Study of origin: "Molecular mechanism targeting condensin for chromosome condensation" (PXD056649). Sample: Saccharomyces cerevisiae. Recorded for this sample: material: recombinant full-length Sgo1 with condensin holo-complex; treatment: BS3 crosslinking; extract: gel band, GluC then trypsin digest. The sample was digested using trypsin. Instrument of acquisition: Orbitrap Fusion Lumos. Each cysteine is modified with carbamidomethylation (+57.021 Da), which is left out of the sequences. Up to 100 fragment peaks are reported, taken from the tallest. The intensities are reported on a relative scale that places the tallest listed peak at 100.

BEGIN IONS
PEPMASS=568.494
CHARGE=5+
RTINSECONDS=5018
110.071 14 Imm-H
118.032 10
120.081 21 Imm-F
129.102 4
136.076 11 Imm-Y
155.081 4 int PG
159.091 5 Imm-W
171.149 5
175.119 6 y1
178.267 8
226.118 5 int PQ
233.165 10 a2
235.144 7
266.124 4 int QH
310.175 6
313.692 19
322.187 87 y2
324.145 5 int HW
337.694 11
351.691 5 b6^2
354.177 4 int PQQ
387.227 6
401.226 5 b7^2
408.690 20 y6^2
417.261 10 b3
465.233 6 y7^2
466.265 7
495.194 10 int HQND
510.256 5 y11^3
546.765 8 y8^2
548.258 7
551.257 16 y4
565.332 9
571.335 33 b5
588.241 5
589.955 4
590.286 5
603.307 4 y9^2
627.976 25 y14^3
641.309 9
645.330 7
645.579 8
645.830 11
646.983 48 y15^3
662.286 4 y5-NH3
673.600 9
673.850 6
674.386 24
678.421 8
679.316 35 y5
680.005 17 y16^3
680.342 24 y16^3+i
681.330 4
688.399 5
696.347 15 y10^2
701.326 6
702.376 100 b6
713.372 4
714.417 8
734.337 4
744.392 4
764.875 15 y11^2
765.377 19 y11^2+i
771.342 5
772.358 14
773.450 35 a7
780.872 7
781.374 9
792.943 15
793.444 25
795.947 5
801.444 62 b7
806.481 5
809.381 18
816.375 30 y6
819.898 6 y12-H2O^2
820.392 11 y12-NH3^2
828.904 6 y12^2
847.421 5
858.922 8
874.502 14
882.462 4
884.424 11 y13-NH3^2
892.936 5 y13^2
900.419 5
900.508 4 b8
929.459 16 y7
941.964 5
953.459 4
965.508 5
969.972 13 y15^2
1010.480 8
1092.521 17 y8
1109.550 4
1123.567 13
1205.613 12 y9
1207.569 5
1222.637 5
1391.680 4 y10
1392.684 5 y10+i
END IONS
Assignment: FIRPGMVVGPQQHWLYLHQNDFR
Posterior probability: 99%
Modifications: none; Formula: C132H192N38O31S; Calculated monoisotopic mass: 2837.4336 Da; Share of listed intensity explained: 67%; Cleavages seen: 18 of 22; Source protein: Tyrosine-protein phosphatase CDC14 (CDC14, Q00684); Protein positions: 315-337; Protein's organism: Saccharomyces cerevisiae